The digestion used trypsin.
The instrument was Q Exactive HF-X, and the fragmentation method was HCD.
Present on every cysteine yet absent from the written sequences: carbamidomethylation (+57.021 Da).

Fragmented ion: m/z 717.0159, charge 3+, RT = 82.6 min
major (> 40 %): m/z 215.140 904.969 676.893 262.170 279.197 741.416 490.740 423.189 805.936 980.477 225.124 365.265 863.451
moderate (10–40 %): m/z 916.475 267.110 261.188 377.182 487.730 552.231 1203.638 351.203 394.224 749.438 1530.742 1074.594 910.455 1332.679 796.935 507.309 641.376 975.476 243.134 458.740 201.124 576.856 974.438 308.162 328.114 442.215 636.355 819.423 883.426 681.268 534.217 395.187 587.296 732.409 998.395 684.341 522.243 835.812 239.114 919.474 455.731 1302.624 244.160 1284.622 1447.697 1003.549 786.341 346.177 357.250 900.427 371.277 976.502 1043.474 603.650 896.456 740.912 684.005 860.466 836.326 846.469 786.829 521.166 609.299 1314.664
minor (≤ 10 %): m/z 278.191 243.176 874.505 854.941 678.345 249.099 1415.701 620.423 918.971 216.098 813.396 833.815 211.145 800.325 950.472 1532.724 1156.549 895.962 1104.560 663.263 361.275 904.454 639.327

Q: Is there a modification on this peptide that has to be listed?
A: Yes, record phosphorylation on T3, a heavy SILAC label on R9 and a SILAC label on K17.

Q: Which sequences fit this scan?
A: {"ELT(+79.97)DEEAER(+6.02)LQLEIDQK(+4.03)": "near certain"}

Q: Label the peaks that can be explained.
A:
- a2, 215.140
- b2-H2O, 225.124
- b2, 243.134
- y2-H2O, 261.188
- y2-NH3, 262.170
- y2, 279.197
- y3, 394.224
- y4, 507.309
- b4-H2O, 521.166
- y9++, 576.856
- y5, 636.355
- y10++, 641.376
- y11++, 676.893
- y6-NH3, 732.409
- y12++, 741.416
- y6, 749.438
- y13-H2O++, 796.935
- y13++, 805.936
- y14-NH3++, 854.941
- y7-NH3, 860.466
- y14++, 863.451
- y15-H3PO4++, 904.969
- b11-H3PO4, 1302.624

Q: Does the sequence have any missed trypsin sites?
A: Zero.

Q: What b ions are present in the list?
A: b2.

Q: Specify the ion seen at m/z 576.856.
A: The ion y9++ accounts for m/z 576.856: the last 9 residues (RLQLEIDQK), charge 2+.

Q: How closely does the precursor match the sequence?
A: A theoretical m/z of 717.0150 puts the error at +1.2 ppm.